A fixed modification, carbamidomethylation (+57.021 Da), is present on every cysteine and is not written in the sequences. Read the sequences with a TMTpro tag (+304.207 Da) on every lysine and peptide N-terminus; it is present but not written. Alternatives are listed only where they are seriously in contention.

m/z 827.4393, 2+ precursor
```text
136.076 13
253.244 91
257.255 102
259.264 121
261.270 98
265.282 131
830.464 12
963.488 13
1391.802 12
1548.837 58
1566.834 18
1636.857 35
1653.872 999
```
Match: ASLDRPFTNLES
Probability correct: 60%
Alternative assignments: n/a
Precursor neutral mass: 1652.864 Da
Labelled peaks: 963.488 -> y8 | 1548.837 -> b11 | 830.464 -> b5-NH3 | 1653.872 -> parent

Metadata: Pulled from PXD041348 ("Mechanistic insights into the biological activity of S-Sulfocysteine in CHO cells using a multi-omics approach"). The origin of the sample is Cricetulus griseus. Sample details: run type: fraction series; strain: CHO-K1 GS; material: cells; extract: tryptic peptides, high pH reversed-phase fraction; fraction: fraction 2. Proteolysis was carried out with trypsin. Spectra from timsTOF Pro.